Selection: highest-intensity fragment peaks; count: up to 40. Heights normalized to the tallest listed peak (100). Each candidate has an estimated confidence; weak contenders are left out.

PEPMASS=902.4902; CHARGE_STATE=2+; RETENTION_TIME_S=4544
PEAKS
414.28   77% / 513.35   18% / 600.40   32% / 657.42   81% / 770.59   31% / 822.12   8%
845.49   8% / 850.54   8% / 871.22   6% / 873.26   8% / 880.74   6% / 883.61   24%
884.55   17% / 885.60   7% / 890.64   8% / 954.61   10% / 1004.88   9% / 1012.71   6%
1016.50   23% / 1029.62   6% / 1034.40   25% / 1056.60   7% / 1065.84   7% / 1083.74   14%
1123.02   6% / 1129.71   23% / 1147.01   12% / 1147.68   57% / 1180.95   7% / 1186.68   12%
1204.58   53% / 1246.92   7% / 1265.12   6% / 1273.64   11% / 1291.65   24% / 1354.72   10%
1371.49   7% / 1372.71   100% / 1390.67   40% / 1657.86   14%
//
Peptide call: TVEDLYEALIGSVPGIK 99%
Modifications: none
Calculated mass: 1802.9666 Da
Error: -0.4 ppm
Explained intensity: 83%
Peak annotations: b13-H2O = 1372.71; y7 = 657.42; y4 = 414.28; b10 = 1147.68; b11 = 1204.58; b13 = 1390.67; y6 = 600.40; y8 = 770.59; b9 = 1034.40; y9 = 883.61; b12 = 1291.65; b9-H2O = 1016.50; b10-H2O = 1129.71; y5 = 513.35; y9+i = 884.55; y11 = 1083.74; b16 = 1657.86; b11-H2O = 1186.68; b12-H2O = 1273.64; y10 = 954.61; b7 = 850.54

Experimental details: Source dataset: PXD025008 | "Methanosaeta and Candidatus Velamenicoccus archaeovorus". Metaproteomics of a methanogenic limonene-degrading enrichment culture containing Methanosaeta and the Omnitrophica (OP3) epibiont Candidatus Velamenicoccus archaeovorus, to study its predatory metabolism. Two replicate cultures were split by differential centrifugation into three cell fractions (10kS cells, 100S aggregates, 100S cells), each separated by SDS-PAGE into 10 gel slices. Recorded for this sample: run type: fraction series; organism: Methanosaeta and Candidatus Velamenicoccus archaeovorus (enrichment culture); material: cells; medium: methanogenic medium with limonene as carbon source; fraction: gel slice 10. Digest: trypsin. Acquisition: CID on LTQ Orbitrap Velos. The fragment scans are low resolution (about ±0.5 m/z).